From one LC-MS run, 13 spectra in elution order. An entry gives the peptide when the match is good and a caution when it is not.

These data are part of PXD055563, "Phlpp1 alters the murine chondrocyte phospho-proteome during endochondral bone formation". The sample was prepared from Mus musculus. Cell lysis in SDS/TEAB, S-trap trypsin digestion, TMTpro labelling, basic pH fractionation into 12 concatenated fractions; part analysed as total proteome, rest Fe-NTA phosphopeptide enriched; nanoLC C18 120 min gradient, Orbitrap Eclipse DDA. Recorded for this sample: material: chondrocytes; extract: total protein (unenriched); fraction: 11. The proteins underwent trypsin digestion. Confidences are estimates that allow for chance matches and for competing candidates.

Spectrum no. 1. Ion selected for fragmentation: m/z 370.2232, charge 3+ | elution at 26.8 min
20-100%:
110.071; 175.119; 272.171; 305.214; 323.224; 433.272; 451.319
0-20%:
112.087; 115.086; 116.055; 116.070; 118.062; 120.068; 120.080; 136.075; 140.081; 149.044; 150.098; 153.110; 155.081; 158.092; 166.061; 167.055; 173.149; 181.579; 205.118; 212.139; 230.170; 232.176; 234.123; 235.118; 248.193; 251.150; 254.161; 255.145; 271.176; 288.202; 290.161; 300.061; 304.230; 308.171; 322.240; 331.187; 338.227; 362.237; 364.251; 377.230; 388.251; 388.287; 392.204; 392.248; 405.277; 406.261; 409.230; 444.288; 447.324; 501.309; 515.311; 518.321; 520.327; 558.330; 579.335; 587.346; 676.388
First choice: [TMTpro]-QPGIHPR
ID confidence: 0.99
Formula: C43[13C]7H82N14[15N]2O12 | Intensity explained: 58% | Backbone bonds with an ion: 6 of 6 | Protein: Histone RNA hairpin-binding protein (Slbp, P97440) | Order taken from the database: none
Fragment annotation: 110.071 is immonium H; 305.214 is intact tag; 175.119 is y(1); 272.171 is y(2); 433.272 is b(1); 158.092 is y(1)-17; 255.145 is y(2)-17; 405.277 is a(1); 235.118 is internal-HP; 409.230 is y(3); 579.335 is y(5); 155.081 is internal-PG; 112.087 is immonium R-17; 676.388 is y(6); 392.204 is y(3)-17; 308.171 is internal-GIH; 254.161 is y(2)-18; 587.346 is b(3); 251.150 is internal-IH; 205.118 is y(3)(2+)

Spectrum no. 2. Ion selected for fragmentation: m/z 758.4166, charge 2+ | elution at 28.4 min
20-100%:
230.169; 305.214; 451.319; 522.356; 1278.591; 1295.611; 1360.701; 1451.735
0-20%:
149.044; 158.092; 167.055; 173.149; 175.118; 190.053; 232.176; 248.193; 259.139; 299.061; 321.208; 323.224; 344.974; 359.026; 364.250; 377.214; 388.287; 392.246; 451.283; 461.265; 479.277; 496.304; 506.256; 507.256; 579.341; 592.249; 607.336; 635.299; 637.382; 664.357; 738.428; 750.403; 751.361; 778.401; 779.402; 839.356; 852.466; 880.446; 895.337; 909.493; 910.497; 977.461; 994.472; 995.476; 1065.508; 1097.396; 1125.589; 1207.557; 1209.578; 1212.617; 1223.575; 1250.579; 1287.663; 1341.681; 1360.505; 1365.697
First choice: [TMTpro]-SSQGNTDAK[TMTpro]
ID confidence: 0.99
Formula: C50[13C]14H108N14[15N]4O23 | Intensity explained: 29% | Backbone bonds with an ion: 8 of 8 | Protein: RNA-binding protein 33 (Rbm33, Q9CXK9) | Order taken from the database: none
Fragment annotation: 522.356 is y(2); 305.214 is intact tag; 451.319 is y(1); 392.246 is b(1); 607.336 is b(3); 479.277 is b(2); 994.472 is b(7); 664.357 is b(4); 1065.508 is b(8); 738.428 is y(4); 750.403 is a(5); 637.382 is y(3); 909.493 is y(6); 579.341 is a(3); 364.250 is a(1); 778.401 is b(5); 852.466 is y(5); 461.265 is b(2)-18; 451.283 is a(2)

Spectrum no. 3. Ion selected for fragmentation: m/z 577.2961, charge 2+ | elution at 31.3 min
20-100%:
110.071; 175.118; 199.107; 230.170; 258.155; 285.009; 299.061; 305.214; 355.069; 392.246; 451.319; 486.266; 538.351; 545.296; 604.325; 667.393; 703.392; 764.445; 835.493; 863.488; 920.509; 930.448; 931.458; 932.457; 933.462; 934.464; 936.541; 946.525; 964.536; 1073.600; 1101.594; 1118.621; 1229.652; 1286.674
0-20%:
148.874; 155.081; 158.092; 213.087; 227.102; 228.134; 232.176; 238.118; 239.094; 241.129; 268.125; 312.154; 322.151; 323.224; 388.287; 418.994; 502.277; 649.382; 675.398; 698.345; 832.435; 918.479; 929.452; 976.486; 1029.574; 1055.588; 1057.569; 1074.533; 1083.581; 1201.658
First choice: [TMTpro]-SPDVEM[Oxidation]R
ID confidence: 0.90
Formula: C41[13C]7H81N11[15N]2O17S | Intensity explained: 22% | Backbone bonds with an ion: 5 of 6 | Protein: U3 small nucleolar RNA-associated protein 6 homolog (Utp6, Q8VCY6) | Order taken from the database: P2-D3
Fragment annotation: 545.296 is precursor-64(2+); 486.266 is y(4)-64; 258.155 is y(2)-64; 604.325 is b(3); 175.118 is y(1); 305.214 is intact tag; 392.246 is b(1); 703.392 is b(4); 832.435 is b(5); 698.345 is y(6)-64; 158.092 is y(1)-17; 322.151 is y(2); 675.398 is a(4)

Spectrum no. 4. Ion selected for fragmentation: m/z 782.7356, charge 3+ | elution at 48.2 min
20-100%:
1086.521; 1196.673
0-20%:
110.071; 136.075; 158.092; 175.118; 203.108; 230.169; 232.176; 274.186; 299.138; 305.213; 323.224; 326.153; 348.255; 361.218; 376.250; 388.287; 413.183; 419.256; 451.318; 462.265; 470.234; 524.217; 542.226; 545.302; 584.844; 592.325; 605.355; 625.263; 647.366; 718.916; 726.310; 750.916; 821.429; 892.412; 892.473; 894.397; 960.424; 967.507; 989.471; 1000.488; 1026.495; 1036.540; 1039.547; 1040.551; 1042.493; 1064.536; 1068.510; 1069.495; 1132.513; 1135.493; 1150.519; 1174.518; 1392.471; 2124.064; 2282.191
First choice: [TMTpro]-ATDK[TMTpro]GDPPM[Oxidation]SEMTSVR
ID confidence: 0.65
Close rivals: [TMTpro]-ATDK[TMTpro]GDPPMSEM[Oxidation]TSVR (prob. 0.35)
Protein: FAT atypical cadherin 1 (Fat1, A0A1L1SQU7)
Fragment annotation (best match): 1086.521 is y(10)-64; 1196.673 is b(6); 1150.519 is y(10); 175.118 is y(1); 305.213 is intact tag; 592.325 is b(3); 361.218 is y(3); 989.471 is y(9)-64; 376.250 is b(1); 605.355 is internal-DK[TMTpro]G; 158.092 is y(1)-17; 462.265 is y(4); 348.255 is a(1); 274.186 is y(2); 892.412 is y(8)-64; 1132.513 is y(10)-18; 647.366 is b(7)(2+)

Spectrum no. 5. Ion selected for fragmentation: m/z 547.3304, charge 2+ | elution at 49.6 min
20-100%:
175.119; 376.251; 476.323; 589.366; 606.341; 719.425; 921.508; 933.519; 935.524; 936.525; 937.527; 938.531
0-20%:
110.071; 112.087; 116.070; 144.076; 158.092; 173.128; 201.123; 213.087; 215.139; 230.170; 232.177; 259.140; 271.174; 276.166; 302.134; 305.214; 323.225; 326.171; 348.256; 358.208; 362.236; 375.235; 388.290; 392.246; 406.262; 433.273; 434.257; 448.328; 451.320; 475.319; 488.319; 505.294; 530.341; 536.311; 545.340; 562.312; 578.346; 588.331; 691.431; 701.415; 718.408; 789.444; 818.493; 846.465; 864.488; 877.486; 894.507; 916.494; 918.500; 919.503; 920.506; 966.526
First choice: [TMTpro]-AETLVTR
ID confidence: 0.99
Formula: C41[13C]7H85N11[15N]2O15 | Intensity explained: 39% | Backbone bonds with an ion: 6 of 6 | Order taken from the database: none
Fragment annotation: 175.119 is y(1); 376.251 is b(1); 606.341 is b(3); 589.366 is y(5); 719.425 is b(4); 375.235 is y(3); 305.214 is intact tag; 259.140 is y(2)-17; 158.092 is y(1)-17; 505.294 is b(2); 348.256 is a(1); 276.166 is y(2); 588.331 is b(3)-18; 691.431 is a(4); 718.408 is y(6); 818.493 is b(5); 488.319 is y(4); 358.208 is y(3)-17; 701.415 is b(4)-18; 112.087 is immonium R-17; 578.346 is a(3)

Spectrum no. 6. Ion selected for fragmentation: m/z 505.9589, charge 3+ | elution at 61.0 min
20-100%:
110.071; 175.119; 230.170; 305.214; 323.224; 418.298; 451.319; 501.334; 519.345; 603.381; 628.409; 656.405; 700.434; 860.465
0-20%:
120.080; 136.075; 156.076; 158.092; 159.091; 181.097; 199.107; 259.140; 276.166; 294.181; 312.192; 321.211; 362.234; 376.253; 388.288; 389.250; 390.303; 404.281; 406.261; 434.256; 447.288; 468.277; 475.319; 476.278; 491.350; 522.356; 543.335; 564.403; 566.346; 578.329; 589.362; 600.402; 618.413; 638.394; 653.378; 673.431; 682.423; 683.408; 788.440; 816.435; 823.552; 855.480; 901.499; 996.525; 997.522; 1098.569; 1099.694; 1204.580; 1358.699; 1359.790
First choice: [TMTpro]-ITHC[Carbamidomethyl]PTLLTR
ID confidence: 0.99
Formula: C60[13C]7H115N17[15N]2O18S | Intensity explained: 63% | Backbone bonds with an ion: 8 of 9 | Protein: Structural maintenance of chromosomes flexible hinge domain-containing protein 1 (Smchd1, Q6P5D8) | Order taken from the database: T6-L7
Fragment annotation: 519.345 is b(2); 700.434 is y(6); 110.071 is immonium H; 418.298 is b(1); 501.334 is b(2)-18; 305.214 is intact tag; 656.405 is b(3); 860.465 is y(7); 175.119 is y(1); 628.409 is a(3); 603.381 is y(5); 390.303 is a(1); 638.394 is b(3)-18; 312.192 is internal-PTL; 389.250 is y(3); 788.440 is a(4); 816.435 is b(4); 294.181 is internal-PTL-18; 199.107 is internal-PT; 276.166 is y(2); 682.423 is y(6)-18; 158.092 is y(1)-17; 181.097 is internal-PT-18; 1098.569 is y(9); 259.140 is y(2)-17; 997.522 is y(8); 491.350 is a(2); 683.408 is y(6)-17; 996.525 is b(6)-18

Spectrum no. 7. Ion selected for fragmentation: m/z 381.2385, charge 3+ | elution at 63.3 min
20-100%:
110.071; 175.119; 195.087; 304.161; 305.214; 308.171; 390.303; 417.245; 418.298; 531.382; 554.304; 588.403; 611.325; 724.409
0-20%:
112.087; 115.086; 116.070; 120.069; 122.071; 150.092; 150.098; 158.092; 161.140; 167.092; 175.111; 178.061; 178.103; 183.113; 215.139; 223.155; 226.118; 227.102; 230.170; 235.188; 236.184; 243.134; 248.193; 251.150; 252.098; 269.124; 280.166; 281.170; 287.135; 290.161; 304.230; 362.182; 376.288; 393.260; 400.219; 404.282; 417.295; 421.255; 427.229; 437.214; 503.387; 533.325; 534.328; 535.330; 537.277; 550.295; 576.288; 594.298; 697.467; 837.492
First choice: [TMTpro]-LIGHLER
ID confidence: 0.95
Formula: C45[13C]7H89N13[15N]2O13 | Intensity explained: 81% | Backbone bonds with an ion: 6 of 6 | Order taken from the database: none
Fragment annotation: 110.071 is immonium H; 418.298 is b(1); 417.245 is y(3); 175.119 is y(1); 390.303 is a(1); 305.214 is intact tag; 611.325 is y(5); 554.304 is y(4); 195.087 is internal-GH; 724.409 is y(6); 588.403 is b(3); 308.171 is internal-IGH; 304.161 is y(2); 531.382 is b(2); 251.150 is internal-HL; 167.092 is internal-GH-28; 223.155 is internal-HL-28; 287.135 is y(2)-17; 215.139 is internal-LE-28; 243.134 is internal-LE; 400.219 is y(3)-17; 158.092 is y(1)-17; 437.214 is internal-GHLE; 537.277 is y(4)-17; 421.255 is internal-IGHL; 594.298 is y(5)-17; 503.387 is a(2); 112.087 is immonium R-17

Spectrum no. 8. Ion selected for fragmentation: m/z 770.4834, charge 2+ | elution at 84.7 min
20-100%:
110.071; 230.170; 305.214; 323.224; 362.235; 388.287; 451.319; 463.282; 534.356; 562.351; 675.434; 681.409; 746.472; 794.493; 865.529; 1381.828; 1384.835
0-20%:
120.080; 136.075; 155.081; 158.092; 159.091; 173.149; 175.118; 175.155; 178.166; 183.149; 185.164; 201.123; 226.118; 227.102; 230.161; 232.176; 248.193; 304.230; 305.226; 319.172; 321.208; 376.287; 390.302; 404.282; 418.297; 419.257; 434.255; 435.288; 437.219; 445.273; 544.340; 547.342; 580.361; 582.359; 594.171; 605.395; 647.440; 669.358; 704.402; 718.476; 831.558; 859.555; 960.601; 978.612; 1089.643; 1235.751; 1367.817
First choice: [TMTpro]-GTVLALTEK[TMTpro]
ID confidence: 0.99
Formula: C57[13C]14H124N12[15N]4O20 | Intensity explained: 59% | Backbone bonds with an ion: 8 of 8 | Protein: Thioredoxin domain-containing protein 5 (Txndc5, Q91W90) | Order taken from the database: none
Fragment annotation: 562.351 is b(3); 746.472 is b(5); 451.319 is y(1); 675.434 is b(4); 463.282 is b(2); 305.214 is intact tag; 681.409 is y(3); 534.356 is a(3); 362.235 is b(1); 794.493 is y(4); 865.529 is y(5); 859.555 is b(6); 435.288 is a(2); 580.361 is y(2); 960.601 is b(7); 978.612 is y(6); 718.476 is a(5); 647.440 is a(4); 544.340 is b(3)-18; 445.273 is b(2)-18; 201.123 is internal-TV; 1089.643 is b(8); 831.558 is a(6)

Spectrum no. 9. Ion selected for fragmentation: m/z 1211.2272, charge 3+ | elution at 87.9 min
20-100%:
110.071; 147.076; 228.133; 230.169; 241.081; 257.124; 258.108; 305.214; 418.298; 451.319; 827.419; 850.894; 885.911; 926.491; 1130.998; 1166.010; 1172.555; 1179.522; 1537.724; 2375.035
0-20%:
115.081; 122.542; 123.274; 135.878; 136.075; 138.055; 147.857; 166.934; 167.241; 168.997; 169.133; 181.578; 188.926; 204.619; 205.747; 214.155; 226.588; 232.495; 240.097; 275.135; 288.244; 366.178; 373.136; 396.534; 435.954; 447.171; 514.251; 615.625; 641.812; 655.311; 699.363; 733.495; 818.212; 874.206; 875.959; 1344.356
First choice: [TMTpro]-GSSYQVMDHLDYSTNEENPVTTDEQIVQQ
ID confidence: 0.90
Formula: C147[13C]7H236N38[15N]2O59S | Intensity explained: 55% | Backbone bonds with an ion: 11 of 28 | Protein: Signal peptide peptidase-like 2A (Sppl2a, Q9JJF9) | Order taken from the database: G1-Y4, M7-D8, L10-D11, S13-E17, P19-V27
Fragment annotation: 1537.724 is b(11); 2375.035 is b(18); 258.108 is y(2)-17; 257.124 is y(2)-18; 827.419 is b(5); 1172.555 is b(8); 850.894 is b(12)(2+); 926.491 is b(6); 305.214 is intact tag; 1130.998 is b(17)(2+); 110.071 is immonium H; 228.133 is internal-QV; 147.076 is y(1); 655.311 is b(9)(2+); 699.363 is b(4); 447.171 is internal-TTDE; 275.135 is y(2); 514.251 is internal-PVTTD; 373.136 is internal-NEE; 366.178 is internal-DHL; 136.075 is immonium Y

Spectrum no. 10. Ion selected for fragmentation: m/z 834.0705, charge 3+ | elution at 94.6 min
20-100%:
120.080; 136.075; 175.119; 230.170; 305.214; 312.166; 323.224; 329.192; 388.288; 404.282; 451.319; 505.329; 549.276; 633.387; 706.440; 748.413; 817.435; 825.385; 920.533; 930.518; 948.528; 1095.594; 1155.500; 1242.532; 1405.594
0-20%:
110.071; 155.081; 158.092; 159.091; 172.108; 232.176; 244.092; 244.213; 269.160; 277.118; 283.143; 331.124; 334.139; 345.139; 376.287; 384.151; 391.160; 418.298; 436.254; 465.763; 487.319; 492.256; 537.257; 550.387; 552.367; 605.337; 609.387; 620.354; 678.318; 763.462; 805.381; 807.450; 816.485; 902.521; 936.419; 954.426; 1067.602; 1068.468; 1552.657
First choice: [TMTpro]-VTQDSLFYSSNEFEGYPGR
ID confidence: 0.99
Formula: C106[13C]7H163N25[15N]2O37 | Intensity explained: 75% | Backbone bonds with an ion: 16 of 18 | Protein: Prolyl endopeptidase FAP (Fap, P97321) | Order taken from the database: S5-L6, P17-G18
Fragment annotation: 329.192 is y(3); 817.435 is b(5)-18; 404.282 is b(1); 120.080 is immonium F; 748.413 is b(4); 948.528 is b(6); 136.075 is immonium Y; 549.276 is y(5); 312.166 is y(3)-17; 1242.532 is y(11); 175.119 is y(1); 305.214 is intact tag; 505.329 is b(2); 825.385 is y(7); 1095.594 is b(7); 1405.594 is y(12); 1155.500 is y(10); 930.518 is b(6)-18; 920.533 is a(6); 633.387 is b(3); 678.318 is y(6); 376.287 is a(1); 1068.468 is y(9); 1552.657 is y(13); 954.426 is y(8); 487.319 is b(2)-18; 244.092 is internal-QD; 155.081 is internal-PG; 936.419 is y(8)-18; 1067.602 is a(7); 492.256 is y(4); 158.092 is y(1)-17; 345.139 is internal-TQD; 277.118 is internal-EF; 334.139 is internal-FEG; 331.124 is internal-QDS; 391.160 is internal-NEF

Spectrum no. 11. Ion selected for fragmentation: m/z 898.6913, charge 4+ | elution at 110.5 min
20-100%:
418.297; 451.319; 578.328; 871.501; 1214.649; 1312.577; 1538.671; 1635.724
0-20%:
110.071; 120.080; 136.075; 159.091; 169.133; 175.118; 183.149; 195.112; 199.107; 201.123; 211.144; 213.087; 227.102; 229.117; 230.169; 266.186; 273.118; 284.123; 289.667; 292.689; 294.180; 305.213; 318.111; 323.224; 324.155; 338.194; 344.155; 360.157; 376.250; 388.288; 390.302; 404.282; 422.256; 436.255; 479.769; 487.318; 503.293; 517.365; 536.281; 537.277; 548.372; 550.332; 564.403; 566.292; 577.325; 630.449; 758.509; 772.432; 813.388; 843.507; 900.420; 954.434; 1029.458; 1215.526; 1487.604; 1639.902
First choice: [TMTpro]-LC[Carbamidomethyl]PPVSGQAAMDIVVNPPEPGEESFEQFSR
ID confidence: 0.90
Formula: C151[13C]7H244N38[15N]2O51S2 | Intensity explained: 64% | Backbone bonds with an ion: 14 of 29 | Protein: Alanine aminotransferase 2 (Gpt2, Q8BGT5) | Order taken from the database: S6-A9, A10-N16, P18-E19, G21-E22, F25-E26, Q27-S29
Fragment annotation: 578.328 is b(2); 1635.724 is y(14); 1312.577 is y(11); 418.297 is b(1); 1214.649 is b(9); 871.501 is b(5); 1538.671 is y(13); 305.213 is intact tag; 900.420 is y(7); 120.080 is immonium F; 175.118 is y(1); 1029.458 is y(8); 324.155 is internal-PPE; 273.118 is internal-SGQ; 1215.526 is y(10); 537.277 is y(4); 550.332 is a(2); 227.102 is internal-PE; 772.432 is b(4); 390.302 is a(1); 195.112 is internal-PP; 201.123 is internal-DI-28; 318.111 is internal-AMD; 199.107 is internal-PE-28; 360.157 is internal-MDI; 344.155 is internal-SGQA; 294.180 is internal-PPV; 229.117 is internal-DI; 284.123 is internal-EPG; 566.292 is internal-PPVSGQ; 843.507 is a(5); 813.388 is y(6)

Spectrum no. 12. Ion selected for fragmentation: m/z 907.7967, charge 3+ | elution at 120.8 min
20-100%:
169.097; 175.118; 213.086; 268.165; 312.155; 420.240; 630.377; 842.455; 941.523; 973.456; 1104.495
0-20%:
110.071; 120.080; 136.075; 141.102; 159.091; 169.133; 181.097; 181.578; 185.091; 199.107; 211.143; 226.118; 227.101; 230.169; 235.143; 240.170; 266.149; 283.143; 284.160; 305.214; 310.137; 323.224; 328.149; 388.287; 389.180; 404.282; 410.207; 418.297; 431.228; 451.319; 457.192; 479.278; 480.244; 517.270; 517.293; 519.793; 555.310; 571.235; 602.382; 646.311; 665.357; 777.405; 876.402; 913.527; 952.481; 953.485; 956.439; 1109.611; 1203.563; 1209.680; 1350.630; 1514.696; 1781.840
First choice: [TMTpro]-DPIPDVPAVYFVMPTEENIDR
ID confidence: 0.99
Formula: C117[13C]7H190N26[15N]2O38S | Intensity explained: 80% | Backbone bonds with an ion: 14 of 20 | Protein: Sec1 family domain-containing protein 1 (Scfd1, Q8BRF7) | Order taken from the database: P4-D5, P7-A8, V9-Y10, T15-E16, N18-D20
Fragment annotation: 630.377 is b(3); 941.523 is b(6); 973.456 is y(8); 842.455 is b(5); 420.240 is b(1); 1104.495 is y(9); 169.097 is internal-PA; 268.165 is internal-VPA; 213.086 is internal-PD; 175.118 is y(1); 312.155 is internal-PDV; 1350.630 is y(11); 136.075 is immonium Y; 1203.563 is y(10); 305.214 is intact tag; 602.382 is a(3); 120.080 is immonium F; 141.102 is internal-PA-28; 646.311 is y(5); 310.137 is internal-PTE-18; 1109.611 is b(8); 517.293 is b(2); 480.244 is internal-PDVPA; 876.402 is y(7); 199.107 is internal-PT; 517.270 is y(4); 431.228 is internal-PAVY; 410.207 is internal-VYF; 571.235 is internal-PTEEN; 211.143 is internal-PI; 185.091 is internal-PD-28; 457.192 is internal-PTEE; 328.149 is internal-PTE; 181.097 is internal-PT-18; 913.527 is a(6)

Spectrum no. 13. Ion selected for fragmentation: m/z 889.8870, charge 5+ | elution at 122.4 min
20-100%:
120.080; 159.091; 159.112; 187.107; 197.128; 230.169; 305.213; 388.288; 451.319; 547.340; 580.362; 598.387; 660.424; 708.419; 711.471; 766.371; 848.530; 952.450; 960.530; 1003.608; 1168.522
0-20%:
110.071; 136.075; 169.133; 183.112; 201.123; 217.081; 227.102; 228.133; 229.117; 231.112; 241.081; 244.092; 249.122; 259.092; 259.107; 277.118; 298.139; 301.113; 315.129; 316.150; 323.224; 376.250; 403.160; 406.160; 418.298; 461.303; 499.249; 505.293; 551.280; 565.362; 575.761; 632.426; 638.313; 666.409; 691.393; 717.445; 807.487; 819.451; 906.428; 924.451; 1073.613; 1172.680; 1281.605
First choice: [TMTpro]-LEIGQDLVQVSVAQYADTVK[TMTpro]PEFYLNSYTNK[TMTpro]
ID confidence: 0.90
Formula: C184[13C]21H321N41[15N]6O61 | Intensity explained: 29% | Backbone bonds with an ion: 10 of 30 | Protein: Collagen alpha-3(VI) chain (Col6a3, E9PWQ3) | Order taken from the database: Q5-D6, Q9-Y28
Fragment annotation: 451.319 is y(1); 960.530 is b(6); 305.213 is intact tag; 120.080 is immonium F; 547.340 is b(2); 660.424 is b(3); 418.298 is b(1); 1073.613 is b(7); 136.075 is immonium Y; 316.150 is internal-DTV; 666.409 is y(3); 1172.680 is b(8); 565.362 is y(2); 632.426 is a(3); 717.445 is b(4); 301.113 is internal-GQD; 298.139 is internal-DTV-18